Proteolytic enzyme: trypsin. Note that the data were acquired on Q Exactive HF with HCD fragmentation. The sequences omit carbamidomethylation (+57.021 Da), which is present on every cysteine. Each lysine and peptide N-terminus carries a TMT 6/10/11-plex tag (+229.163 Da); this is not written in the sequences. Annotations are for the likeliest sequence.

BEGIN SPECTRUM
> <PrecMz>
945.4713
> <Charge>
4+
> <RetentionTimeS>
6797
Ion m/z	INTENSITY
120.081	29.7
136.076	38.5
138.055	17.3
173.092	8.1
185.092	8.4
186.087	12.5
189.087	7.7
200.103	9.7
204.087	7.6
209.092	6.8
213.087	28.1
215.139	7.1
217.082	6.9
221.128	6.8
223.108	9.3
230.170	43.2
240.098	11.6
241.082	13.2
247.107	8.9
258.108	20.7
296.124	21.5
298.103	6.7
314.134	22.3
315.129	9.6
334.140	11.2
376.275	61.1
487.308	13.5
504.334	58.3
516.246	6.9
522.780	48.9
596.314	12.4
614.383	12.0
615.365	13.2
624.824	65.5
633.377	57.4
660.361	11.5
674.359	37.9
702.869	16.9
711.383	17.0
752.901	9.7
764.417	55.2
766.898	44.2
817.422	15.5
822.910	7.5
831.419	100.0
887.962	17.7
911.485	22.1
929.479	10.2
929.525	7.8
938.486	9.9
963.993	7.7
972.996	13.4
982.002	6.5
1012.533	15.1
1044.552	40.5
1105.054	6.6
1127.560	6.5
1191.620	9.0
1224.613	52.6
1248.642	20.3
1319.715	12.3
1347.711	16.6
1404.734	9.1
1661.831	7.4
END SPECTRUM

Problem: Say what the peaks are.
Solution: 376.275: y1 +K, 504.334: y2 +Q, 633.377: y3 +E, 764.417: y4 +M, 911.485: y5 +F, 1012.533: y6 +T, 1127.560: y7 +D, 1224.613: y8 +P, 614.383: b3 +RVE, 929.525: b6 +VSE, 1044.552: b7 +D, 522.780: b7++, 1191.620: b8 +F, 596.314: b8++, 1248.642: b9 +G, 624.824: b9++, 1347.711: b10 +V, 674.359: b10++, 1404.734: b11 +G, 702.869: b11++, 766.898: b12++ +Q, 1661.831: b13 +E, 831.419: b13++, 887.962: b14++ +I, 938.486: b15++ +T, 982.002: b16++ +S, 487.308: y2-NH3, 615.365: y3-H2O, 822.910: b13-NH3++, 929.479: b15-H2O++, 972.996: b16-H2O++, 1105.054: b18-H2O++, 1319.715: a10, 173.092: int. TA, 185.092: int. PD-CO, 186.087: int. GQ, 189.087: int. TS, 200.103: int. AQ, 213.087: int. PD, 215.139: int. IT, 217.082: int. SE, 240.098: int. QE-H2O, 258.108: int. QE, 296.124: int. PDT-H2O, 314.134: int. PDT, 315.129: int. GQE, 120.081: F immonium, 136.076: Y immonium, 230.170: tag ion

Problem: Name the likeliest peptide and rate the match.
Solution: RVEVSEDFGVGQEITSYTAQEPDTFMEQK (prob. 0.99)